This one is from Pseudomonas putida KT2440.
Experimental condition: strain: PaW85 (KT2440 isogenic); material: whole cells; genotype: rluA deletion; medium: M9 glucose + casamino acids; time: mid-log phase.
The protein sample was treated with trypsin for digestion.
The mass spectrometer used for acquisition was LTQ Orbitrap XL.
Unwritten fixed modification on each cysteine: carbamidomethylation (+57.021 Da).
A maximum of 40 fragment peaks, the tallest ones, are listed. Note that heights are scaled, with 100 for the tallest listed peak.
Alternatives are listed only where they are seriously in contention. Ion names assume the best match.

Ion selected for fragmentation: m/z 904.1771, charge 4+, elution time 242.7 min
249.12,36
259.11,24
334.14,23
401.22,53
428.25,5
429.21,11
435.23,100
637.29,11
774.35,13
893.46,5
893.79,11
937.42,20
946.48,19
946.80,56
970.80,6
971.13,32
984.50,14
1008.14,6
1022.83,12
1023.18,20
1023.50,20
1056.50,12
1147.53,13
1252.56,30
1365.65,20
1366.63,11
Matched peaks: 435.23 -> y(3) +PYR | 637.29 -> y(5) +SD | 774.35 -> y(6) +H | 937.42 -> y(7) +Y | 1252.56 -> y(10) +TDV | 1365.65 -> y(11) +L | 1147.53 -> y(19)++ | 970.80 -> y(25)+++ | 1056.50 -> y(27)+++ +EQ | 334.14 -> b(3) +EFG | 259.11 -> b(2)-H2O | 429.21 -> b(4)-H2O | 249.12 -> a(2)
Assignment: EFGIEQGLMTTIHAYTNDQVLTDVYHSDPYR
Reliability: 0.90
Theoretical neutral mass: 3612.6831 Da; Matched intensity: 55%; From protein: Glyceraldehyde-3-phosphate dehydrogenase (gapA, Q88P44); Protein positions: 169-199; Precursor neutral mass: 3612.679 Da; Order not fixed by the main ion series: E1-G3, E5-Q6, G7-I12, H13-V20, T22-V24, S27-D28, P29-R31